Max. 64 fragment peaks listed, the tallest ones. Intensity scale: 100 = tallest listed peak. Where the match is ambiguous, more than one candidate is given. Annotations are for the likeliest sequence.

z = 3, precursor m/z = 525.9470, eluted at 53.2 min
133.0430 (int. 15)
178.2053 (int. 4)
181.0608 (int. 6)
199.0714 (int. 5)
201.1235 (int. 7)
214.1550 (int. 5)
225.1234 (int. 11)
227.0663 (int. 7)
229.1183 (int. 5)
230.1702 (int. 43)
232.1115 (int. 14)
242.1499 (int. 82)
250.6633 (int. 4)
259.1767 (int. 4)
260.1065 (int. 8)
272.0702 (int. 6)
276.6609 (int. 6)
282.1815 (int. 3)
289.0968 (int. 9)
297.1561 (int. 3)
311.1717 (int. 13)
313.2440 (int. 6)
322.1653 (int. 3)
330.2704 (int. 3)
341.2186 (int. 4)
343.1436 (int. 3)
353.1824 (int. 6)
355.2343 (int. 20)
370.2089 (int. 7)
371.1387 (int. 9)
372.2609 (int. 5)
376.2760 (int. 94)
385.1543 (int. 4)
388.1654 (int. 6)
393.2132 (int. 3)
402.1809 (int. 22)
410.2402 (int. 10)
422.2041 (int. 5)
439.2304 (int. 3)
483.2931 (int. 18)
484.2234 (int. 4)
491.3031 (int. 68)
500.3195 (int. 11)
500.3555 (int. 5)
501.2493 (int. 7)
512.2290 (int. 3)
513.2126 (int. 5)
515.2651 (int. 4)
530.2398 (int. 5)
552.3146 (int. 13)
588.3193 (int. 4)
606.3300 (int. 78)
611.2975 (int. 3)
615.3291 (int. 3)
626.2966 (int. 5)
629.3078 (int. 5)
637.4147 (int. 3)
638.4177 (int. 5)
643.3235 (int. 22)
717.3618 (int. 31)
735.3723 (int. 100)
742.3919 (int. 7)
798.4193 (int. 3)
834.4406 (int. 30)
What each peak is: 376.2760 = y(1), 491.3031 = y(2), 606.3300 = y(3), 735.3723 = y(4), 834.4406 = y(5), 611.2975 = y(8)(2+), 242.1499 = b(2), 355.2343 = b(3), 483.2931 = b(4), 643.3235 = b(5), 742.3919 = b(6), 588.3193 = y(3)-H2O, 717.3618 = y(4)-H2O, 225.1234 = b(2)-NH3, 626.2966 = b(5)-NH3, 214.1550 = a(2), 615.3291 = a(5), 201.1235 = int(VE-CO), 229.1183 = int(VE), 232.1115 = int(C[+57.0215]V-CO), 260.1065 = int(C[+57.0215]V), 289.0968 = int(QC[+57.0215]), 370.2089 = int(QIQ), 388.1654 = int(QC[+57.0215]V), 402.1809 = int(IQC[+57.0215]), 501.2493 = int(IQC[+57.0215]V), 530.2398 = int(QIQC[+57.0215]), 133.0430 = immonium C(cam), 230.1702 = cleaved tag
Putative IDs:
- LQIQC[+57.0215]VVEDDK[+229.1629], near certain, 99%
Modifications: carbamidomethylation on C5 and a TMT 6/10/11-plex tag on K11
Formula: C64[13C]4H115N16[15N]O23S
Precursor mass error: +0.9 ppm
Bonds covered: 9 of 10
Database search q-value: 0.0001
Measured neutral mass: 1574.819 Da
Stretches of unproven order: L1-Q2

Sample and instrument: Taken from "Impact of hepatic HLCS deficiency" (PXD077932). The origin of the sample is Mus musculus. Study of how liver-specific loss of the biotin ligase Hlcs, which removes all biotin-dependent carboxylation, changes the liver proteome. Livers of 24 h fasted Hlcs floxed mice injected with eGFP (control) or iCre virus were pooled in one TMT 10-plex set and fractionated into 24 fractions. Sample details: run type: fraction series; material: liver; genotype: Hlcs floxed; time: 24 h fasted; tmt mix: eGFP-injected control and iCre-injected Hlcs liver knockout; fraction: 11. Cleavage enzyme: trypsin. Instrument: Orbitrap Fusion Lumos (fragmentation by HCD).